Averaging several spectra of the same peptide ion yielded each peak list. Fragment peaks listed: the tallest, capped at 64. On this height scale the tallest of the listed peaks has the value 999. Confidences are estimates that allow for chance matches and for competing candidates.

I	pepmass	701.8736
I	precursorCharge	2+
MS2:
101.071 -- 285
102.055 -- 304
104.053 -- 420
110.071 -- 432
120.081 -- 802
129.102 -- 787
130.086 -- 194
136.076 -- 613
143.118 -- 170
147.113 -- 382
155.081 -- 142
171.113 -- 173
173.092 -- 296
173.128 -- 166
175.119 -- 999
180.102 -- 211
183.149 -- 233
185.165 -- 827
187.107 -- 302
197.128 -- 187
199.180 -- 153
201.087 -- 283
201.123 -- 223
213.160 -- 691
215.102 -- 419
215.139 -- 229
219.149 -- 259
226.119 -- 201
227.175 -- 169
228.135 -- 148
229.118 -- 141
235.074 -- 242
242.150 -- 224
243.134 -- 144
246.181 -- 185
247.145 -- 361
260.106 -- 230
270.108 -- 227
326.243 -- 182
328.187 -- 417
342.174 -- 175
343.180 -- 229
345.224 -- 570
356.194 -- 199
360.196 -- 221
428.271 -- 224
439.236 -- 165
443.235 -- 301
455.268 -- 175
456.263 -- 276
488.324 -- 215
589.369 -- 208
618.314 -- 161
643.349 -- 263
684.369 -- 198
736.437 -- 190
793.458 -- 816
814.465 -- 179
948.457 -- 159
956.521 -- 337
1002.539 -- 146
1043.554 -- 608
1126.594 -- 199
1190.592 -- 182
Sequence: VLM[Oxidation]SYGFTTIVR - 99%
PTMs: oxidation on M3 | Molecular formula: C64H103N15O18S | Matched intensity: 38% | Bond coverage: 8 of 11 | Source protein: Dual-specificity RNA methyltransferase RlmN (rlmN, P36979) | Protein positions: 333-344 | Protein's organism: Escherichia coli
Assigned peaks:
- 104.05: Imm-M
- 120.08: Imm-F
- 136.08: Imm-Y
- 175.12: y_1+
- 185.17: a_2+
- 213.16: b_2+
- 360.20: b_3+
- 488.32: y_4+
- 589.37: y_5+
- 736.44: y_6+
- 793.46: y_7+
- 956.52: y_8+
- 1043.55: y_9+
- 1126.59: y_10-CH4SO+
- 1190.59: y_10+

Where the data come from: Sample origin: Escherichia coli. Fragmentation used: HCD.